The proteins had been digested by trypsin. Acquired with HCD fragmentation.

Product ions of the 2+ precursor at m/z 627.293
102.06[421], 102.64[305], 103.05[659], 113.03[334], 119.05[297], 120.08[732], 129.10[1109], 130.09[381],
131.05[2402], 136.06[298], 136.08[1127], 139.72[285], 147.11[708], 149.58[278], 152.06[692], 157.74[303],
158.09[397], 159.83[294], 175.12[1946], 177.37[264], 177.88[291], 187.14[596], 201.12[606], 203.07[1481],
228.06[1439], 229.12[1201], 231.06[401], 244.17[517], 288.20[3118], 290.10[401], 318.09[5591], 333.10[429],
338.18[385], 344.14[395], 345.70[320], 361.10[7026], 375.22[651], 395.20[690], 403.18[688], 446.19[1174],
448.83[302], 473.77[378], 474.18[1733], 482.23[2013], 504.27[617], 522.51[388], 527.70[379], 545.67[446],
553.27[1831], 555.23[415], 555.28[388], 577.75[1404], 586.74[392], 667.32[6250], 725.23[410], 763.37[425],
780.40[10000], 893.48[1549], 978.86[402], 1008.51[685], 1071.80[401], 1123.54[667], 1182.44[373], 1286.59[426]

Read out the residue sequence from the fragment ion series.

The precursor sits at m/z 627.293 with charge 2+, so the neutral mass is 1252.571 Da.

y-ion series, C-terminus onward, starting at 19.018 (water plus a proton):
y1 175.12: +156.10 = R
y2 338.18: +163.06 = Y
y3 395.20: +57.02 = G
y4 482.23: +87.03 = S
y5 553.27: +71.04 = A
y6 667.32: +114.05 = N
y7 780.40: +113.08 = L/I
y8 893.48: +113.08 = L/I
y9 1008.51: +115.03 = D
y10 1123.54: +115.03 = D
Whole peptide (MH+) minus the last y ion: 130.04 = S with the terminal +43.01

b series, reading in from the N-terminus, initial value a proton (1.007):
b1 131.05: +130.04 = S with the terminal +43.01
b3 361.10: +230.05 = a mass that would fit D + D
b4 474.18: +113.08 = L/I

Record: peptide [Carbamyl]-SDDIINASGYR, matched; mass 1252.568 Da, calculated. Caveat: nothing in these steps tells L from I.

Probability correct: 99%
Ion assignments: 103.05 -> a1, 131.05 -> b1, 136.08 -> Imm-Y, 158.09 -> y1-NH3, 175.12 -> y1, 201.12 -> int(DI-CO), 203.07 -> int(DD-CO), 228.06 -> b2-H2O, 229.12 -> int(DI), 231.06 -> int(DD), 333.10 -> a3, 338.18 -> y2, 344.14 -> int(DDI), 361.10 -> b3, 395.20 -> y3, 446.19 -> a4, 474.18 -> b4, 482.23 -> y4, 553.27 -> y5, 667.32 -> y6, 763.37 -> y7-NH3, 780.40 -> y7, 893.48 -> y8, 1008.51 -> y9, 1123.54 -> y10